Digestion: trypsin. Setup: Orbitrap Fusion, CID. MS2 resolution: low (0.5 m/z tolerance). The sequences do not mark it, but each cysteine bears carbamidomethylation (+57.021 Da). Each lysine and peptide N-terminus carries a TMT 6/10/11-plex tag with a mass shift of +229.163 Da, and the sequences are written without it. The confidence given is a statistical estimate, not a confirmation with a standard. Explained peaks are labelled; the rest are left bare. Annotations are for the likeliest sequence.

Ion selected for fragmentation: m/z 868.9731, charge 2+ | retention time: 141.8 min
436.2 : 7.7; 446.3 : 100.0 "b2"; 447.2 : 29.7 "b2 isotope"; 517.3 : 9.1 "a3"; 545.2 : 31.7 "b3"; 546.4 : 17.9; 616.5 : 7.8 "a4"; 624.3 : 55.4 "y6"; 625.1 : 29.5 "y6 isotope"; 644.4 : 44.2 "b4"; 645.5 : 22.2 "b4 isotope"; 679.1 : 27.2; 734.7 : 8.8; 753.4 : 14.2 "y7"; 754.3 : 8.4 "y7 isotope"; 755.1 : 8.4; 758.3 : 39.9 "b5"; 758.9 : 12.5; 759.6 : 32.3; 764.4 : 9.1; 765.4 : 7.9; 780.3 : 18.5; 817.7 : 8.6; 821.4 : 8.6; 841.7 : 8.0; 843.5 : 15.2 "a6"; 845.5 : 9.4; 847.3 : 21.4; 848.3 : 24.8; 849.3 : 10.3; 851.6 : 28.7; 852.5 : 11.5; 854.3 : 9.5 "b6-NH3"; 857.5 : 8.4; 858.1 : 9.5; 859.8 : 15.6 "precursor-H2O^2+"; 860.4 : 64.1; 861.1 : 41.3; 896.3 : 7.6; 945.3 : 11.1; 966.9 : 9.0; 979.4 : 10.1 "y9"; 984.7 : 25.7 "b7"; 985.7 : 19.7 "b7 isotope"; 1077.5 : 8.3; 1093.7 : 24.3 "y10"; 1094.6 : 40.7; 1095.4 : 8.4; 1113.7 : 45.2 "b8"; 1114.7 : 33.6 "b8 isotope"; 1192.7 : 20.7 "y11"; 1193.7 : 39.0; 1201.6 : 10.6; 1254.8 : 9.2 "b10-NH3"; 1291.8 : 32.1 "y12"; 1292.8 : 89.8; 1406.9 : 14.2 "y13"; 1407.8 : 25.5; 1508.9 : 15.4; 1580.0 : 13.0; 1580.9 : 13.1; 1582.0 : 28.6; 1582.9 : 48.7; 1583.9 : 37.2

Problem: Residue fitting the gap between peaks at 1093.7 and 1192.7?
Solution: That is a gap of 99.0, so it matches valine (V) (residue mass 99.1).

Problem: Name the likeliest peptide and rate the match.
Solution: {"TDVVNLLESAGFSR": 0.99}

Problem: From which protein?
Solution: Structural maintenance of chromosomes protein (PAPYR_1950, A0ABQ8UV10), residues 137 to 150.

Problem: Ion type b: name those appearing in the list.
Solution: b2, b3, b4, b5, b7 and b8.

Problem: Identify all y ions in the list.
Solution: y6, y7, y9, y10, y11, y12 and y13.